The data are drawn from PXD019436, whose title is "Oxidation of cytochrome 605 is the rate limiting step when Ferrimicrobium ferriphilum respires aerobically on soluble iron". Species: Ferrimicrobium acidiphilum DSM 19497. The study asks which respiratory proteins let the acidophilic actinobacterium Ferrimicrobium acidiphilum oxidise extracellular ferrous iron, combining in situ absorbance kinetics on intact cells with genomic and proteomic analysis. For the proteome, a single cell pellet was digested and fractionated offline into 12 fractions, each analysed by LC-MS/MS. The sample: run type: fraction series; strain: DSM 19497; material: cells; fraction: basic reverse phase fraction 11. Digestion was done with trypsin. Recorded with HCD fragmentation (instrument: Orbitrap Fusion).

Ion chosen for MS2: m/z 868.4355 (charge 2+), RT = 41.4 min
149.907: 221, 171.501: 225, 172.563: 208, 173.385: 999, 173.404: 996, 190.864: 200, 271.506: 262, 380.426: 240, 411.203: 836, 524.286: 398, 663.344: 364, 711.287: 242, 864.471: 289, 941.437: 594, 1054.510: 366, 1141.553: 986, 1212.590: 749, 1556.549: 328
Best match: (-17.03)-QWILASLGDHADAVEK (confidence 90%)
Mods: cyclisation to pyroglutamate on the N-terminus | Calculated mass: 1734.8577 Da | Error: -0.7 ppm | Source protein: Glucose-6-phosphate isomerase (pgi, A0A0D8FXW8) | Position in protein: 228-243 | Order not shown by the fragments: Q1-I3, G8-K16
Interpreted peaks:
149.907: 221 ?, 171.501: 225 ?, 172.563: 208 ?, 173.385: 999 ?, 173.404: 996 ?, 190.864: 200 ?, 271.506: 262 ?, 380.426: 240 ?, 411.203: 836 b3, 524.286: 398 b4, 663.344: 364 y13 2+, 711.287: 242 ?, 864.471: 289 ?, 941.437: 594 y9, 1054.510: 366 y10, 1141.553: 986 y11, 1212.590: 749 y12, 1556.549: 328 ?